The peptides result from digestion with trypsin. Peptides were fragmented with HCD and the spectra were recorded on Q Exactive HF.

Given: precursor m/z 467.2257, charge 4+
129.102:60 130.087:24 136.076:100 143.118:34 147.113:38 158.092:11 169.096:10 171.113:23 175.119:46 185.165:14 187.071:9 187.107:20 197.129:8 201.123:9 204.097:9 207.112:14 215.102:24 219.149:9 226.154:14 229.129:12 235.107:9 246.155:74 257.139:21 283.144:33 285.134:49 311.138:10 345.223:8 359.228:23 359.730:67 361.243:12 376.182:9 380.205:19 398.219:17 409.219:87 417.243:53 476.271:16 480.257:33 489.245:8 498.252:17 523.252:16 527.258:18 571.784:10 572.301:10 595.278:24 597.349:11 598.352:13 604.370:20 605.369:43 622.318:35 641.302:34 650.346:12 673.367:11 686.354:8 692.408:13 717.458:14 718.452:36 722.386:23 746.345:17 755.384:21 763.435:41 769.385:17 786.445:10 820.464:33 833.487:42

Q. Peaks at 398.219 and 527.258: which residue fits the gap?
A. The difference is 129.039, which corresponds to glutamate (E), residue mass 129.043.

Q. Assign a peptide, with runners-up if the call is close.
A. HFLENPKEFEDAYAR (99%)

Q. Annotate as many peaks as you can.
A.
- 175.119: y1 +R
- 246.155: y2 +A
- 409.219: y3 +Y
- 480.257: y4 +A
- 595.278: y5 +D
- 285.134: b2 +HF
- 398.219: b3 +L
- 527.258: b4 +E
- 641.302: b5 +N
- 498.252: b8 2+ +PKE
- 571.784: b9 2+ +F
- 158.092: y1-NH3
- 229.129: y2-NH3
- 380.205: b3-H2O
- 489.245: b8-H2O 2+
- 257.139: a2
- 136.076: Imm-Y

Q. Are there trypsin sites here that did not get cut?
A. No cut occurred after K7, so the count is 1.

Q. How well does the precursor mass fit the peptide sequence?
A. Against the calculated m/z of 467.2259, the error is -0.4 ppm.